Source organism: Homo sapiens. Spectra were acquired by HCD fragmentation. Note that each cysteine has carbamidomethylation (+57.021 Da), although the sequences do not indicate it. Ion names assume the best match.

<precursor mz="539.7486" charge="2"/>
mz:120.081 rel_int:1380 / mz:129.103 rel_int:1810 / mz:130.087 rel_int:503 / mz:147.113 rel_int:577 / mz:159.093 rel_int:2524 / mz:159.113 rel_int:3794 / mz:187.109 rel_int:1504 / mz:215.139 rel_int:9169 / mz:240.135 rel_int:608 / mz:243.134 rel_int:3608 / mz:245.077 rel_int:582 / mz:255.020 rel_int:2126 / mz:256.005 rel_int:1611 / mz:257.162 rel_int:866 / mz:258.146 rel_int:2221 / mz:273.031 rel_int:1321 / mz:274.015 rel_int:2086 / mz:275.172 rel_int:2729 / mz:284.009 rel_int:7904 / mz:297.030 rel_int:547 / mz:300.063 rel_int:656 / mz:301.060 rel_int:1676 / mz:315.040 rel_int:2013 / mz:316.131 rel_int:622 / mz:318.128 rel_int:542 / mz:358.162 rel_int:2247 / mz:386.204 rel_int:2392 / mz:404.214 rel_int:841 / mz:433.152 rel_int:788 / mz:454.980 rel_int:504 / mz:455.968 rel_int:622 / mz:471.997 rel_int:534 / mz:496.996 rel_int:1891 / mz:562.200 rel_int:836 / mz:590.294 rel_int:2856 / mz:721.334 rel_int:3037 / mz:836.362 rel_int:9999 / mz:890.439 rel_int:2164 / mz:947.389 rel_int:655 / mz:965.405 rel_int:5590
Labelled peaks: 147.113 [y1] | 275.172 [y2] | 404.214 [y3] | 590.294 [y4] | 721.334 [y5] | 836.362 [y6] | 965.405 [y7] | 243.134 [b2] | 358.162 [b3] | 129.103 [y1-H2O] | 130.087 [y1-NH3] | 257.162 [y2-H2O] | 258.146 [y2-NH3] | 386.204 [y3-H2O] | 947.389 [y7-H2O] | 215.139 [a2] | 245.077 [internal ED] | 316.131 [internal WE] | 318.128 [internal MW] | 433.152 [internal DMW] | 562.200 [internal EDMW] | 159.093 [imm. W]
Interpretation: LEDMWEQK
Probability correct: 0.99
Other contenders: none
PTMs: none; Molecular formula: C47H71N11O16S; Precursor mass error: +2.4 ppm; Explained intensity: 63%